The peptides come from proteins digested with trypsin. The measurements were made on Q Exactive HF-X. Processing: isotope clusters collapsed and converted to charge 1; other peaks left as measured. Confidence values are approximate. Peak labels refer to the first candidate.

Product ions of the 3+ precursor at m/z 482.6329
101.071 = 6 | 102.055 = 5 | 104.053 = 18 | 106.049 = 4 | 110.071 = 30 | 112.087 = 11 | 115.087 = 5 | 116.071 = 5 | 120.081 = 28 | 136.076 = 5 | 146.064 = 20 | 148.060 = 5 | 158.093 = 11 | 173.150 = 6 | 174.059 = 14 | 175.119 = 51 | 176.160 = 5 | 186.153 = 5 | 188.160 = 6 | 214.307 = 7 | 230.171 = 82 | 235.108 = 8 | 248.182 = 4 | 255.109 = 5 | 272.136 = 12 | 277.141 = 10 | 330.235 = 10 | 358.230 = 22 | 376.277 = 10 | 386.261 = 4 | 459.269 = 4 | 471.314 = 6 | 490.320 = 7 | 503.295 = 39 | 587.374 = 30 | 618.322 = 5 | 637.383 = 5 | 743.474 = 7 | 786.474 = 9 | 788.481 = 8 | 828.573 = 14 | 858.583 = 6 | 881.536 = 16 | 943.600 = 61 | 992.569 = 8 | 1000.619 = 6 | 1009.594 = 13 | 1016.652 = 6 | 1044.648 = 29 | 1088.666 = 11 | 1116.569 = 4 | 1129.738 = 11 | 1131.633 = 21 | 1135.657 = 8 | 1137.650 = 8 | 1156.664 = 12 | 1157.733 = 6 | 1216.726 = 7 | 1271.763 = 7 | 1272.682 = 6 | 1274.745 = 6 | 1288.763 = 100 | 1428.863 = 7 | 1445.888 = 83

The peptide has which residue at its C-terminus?
R = arginine.

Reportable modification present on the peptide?
Yes, this peptide carries a TMT 6/10/11-plex tag on the N-terminus and a TMT 6/10/11-plex tag on K3.

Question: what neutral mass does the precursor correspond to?
1444.877 Da, where the mass equals 3 times (m/z − 1.00728).

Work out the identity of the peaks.
immonium Q at 101.071, immonium R-NH3 at 112.087, y(1)-NH3 at 158.093, y(1) at 175.119, tag ion at 230.171, y(2)-NH3 at 272.136, a(1) at 330.235, b(1) at 358.230, b(2) at 471.314, y(4) at 503.295, y(5) at 618.322, b(3) at 828.573, b(4) at 943.600, a(5) at 1016.652, b(5) at 1044.648, y(7) at 1088.666, a(6) at 1129.738, b(6) at 1157.733, precursor at 1445.888

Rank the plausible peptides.
[TMT6plex]-QLK[TMT6plex]DTLNR
Confidence: high
Lower-ranked matches: n/a

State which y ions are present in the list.
y1, y4, y5 and y7.

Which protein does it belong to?
Golgi integral membrane protein 4 (GOLIM4, O00461), residues 236 to 243.